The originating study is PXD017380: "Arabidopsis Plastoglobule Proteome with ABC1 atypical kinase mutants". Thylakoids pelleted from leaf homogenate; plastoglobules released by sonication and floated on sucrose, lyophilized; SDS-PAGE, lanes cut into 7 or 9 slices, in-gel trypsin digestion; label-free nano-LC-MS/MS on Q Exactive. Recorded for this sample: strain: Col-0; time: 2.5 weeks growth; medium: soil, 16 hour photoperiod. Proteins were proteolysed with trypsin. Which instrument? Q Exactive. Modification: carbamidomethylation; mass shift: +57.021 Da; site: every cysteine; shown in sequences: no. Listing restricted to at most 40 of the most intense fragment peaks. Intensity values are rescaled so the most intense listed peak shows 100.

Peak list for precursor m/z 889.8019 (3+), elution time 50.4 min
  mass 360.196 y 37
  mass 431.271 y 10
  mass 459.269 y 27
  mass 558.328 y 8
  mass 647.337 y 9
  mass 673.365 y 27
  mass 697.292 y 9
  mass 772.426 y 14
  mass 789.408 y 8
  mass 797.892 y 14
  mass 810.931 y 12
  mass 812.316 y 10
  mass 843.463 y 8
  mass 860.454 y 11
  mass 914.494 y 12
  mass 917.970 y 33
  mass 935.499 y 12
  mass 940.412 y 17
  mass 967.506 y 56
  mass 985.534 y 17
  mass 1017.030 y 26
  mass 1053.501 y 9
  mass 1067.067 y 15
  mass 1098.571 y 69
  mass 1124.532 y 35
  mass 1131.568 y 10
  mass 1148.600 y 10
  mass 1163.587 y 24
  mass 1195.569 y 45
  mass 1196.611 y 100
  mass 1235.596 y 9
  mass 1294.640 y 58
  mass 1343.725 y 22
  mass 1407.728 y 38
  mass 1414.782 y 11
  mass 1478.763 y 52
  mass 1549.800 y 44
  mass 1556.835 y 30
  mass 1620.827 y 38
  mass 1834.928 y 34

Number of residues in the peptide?
26 residues in total.

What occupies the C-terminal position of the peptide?
That is lysine (K).

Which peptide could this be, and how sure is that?
FQPVYVVDVAAAIVAALKDDGSSM(ox)GK [0.99]

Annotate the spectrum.
697.292 = y7, 812.316 = y8, 940.412 = y9, 1053.501 = y10, 1124.532 = y11, 1195.569 = y12, 1294.640 = y13, 1407.728 = y14, 1478.763 = y15, 1549.800 = y16, 1620.827 = y17, 810.931 = y17²⁺, 860.454 = y18²⁺, 1834.928 = y19, 917.970 = y19²⁺, 967.506 = y20²⁺, 1017.030 = y21²⁺, 1098.571 = y22²⁺, 1131.568 = y12-CH4SO, 1343.725 = y14-CH4SO, 1556.835 = y17-CH4SO, 360.196 = PVY internal, 558.328 = PVYVV internal, 673.365 = PVYVVD internal

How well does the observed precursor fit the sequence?
By calculation the m/z is 889.7948, which means an error of +8.0 ppm.

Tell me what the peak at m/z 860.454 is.
m/z 860.454: y18²⁺, the last 18 residues (VAAAIVAALKDDGSSMGK), charge 2+.